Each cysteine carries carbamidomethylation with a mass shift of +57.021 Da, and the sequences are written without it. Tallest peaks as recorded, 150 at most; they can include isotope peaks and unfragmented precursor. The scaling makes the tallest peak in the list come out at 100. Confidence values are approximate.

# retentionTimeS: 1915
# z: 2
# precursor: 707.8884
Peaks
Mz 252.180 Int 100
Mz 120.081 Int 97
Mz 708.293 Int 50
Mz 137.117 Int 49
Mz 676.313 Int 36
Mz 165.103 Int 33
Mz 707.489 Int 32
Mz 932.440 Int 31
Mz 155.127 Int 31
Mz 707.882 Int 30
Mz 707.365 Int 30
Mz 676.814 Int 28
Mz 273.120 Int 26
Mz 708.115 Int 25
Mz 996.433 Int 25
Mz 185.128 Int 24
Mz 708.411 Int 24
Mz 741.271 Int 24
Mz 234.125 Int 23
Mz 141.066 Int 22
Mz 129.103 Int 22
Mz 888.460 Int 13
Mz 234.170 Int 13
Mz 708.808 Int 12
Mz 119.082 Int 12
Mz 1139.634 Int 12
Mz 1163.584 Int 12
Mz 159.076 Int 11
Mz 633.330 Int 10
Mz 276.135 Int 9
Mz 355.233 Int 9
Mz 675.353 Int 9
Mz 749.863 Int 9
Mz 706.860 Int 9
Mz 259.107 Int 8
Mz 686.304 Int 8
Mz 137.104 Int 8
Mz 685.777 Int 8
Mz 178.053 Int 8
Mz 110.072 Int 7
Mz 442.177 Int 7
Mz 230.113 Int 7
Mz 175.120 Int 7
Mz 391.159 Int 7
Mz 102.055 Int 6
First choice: FQDTDGK[+8.0142]HLLPK[+8.0142]
Confidence: low
Observed mass: 1413.762 Da
Ions assigned:
mz,ion
110.072,H immonium
120.081,F immonium
137.117,y1-H2O
155.127,y1
234.170,y2-H2O
252.180,y2
259.107,b2-NH3
276.135,b2
391.159,b3
707.882,precursor(2+)
1139.634,y10
1163.584,b10

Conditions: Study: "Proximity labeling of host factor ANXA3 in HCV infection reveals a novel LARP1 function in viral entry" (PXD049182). The sample: organism: Homo sapiens; hepatitis C virus; strain: Huh7.5; material: cell lysate streptavidin pull-down; extract: biotinylated proteins, streptavidin enrichment, in-gel trypsin digest. Cleaved with trypsin. Instrument = Q Exactive; fragmentation = HCD.